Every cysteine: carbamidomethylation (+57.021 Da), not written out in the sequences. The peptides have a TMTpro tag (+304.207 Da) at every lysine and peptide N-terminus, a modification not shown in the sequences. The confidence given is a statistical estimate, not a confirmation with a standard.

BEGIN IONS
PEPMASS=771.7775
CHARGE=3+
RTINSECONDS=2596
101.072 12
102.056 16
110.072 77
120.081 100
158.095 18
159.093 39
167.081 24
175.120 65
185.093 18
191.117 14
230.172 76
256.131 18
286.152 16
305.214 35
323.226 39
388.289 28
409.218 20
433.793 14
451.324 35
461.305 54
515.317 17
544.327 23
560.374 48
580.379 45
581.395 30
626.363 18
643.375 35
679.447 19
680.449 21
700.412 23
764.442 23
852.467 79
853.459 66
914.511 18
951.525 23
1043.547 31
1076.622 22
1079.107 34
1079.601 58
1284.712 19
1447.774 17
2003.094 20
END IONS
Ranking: {"KEYLQEQLEQLQR": "very high"}
Chemical formula: C90[13C]14H171N23[15N]4O31
Theoretical neutral mass: 2312.2985 Da
Precursor error: +5.2 ppm
Matched intensity: 22%
Bond coverage: 7 of 12
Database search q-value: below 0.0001
Protein match: NF-kappa-B essential modulator (Ikbkg, O88522)
Protein positions: 319-331
Protein's organism: Mus musculus
Neutral mass: 2312.311 Da
Order taken from the database: K1-E2, L4-Q5, L8-E9, Q10-Q12
Ions assigned: imm Q = 101.072; imm E = 102.056; y1-NH3 = 158.095; y1 = 175.120; y2-NH3 = 286.152; b2(2+) = 433.793; b3(2+) = 515.317; y4 = 544.327; b6(2+) = 700.412; b7(2+) = 764.442; y7 = 914.511; y8 = 1043.547; y10 = 1284.712; y11 = 1447.774

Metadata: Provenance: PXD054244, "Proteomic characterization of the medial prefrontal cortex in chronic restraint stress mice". The biological material was derived from Mus musculus. Recorded for this sample: material: medial prefrontal cortex. Protease used: trypsin. Mass spectrometer used: Orbitrap Fusion Lumos.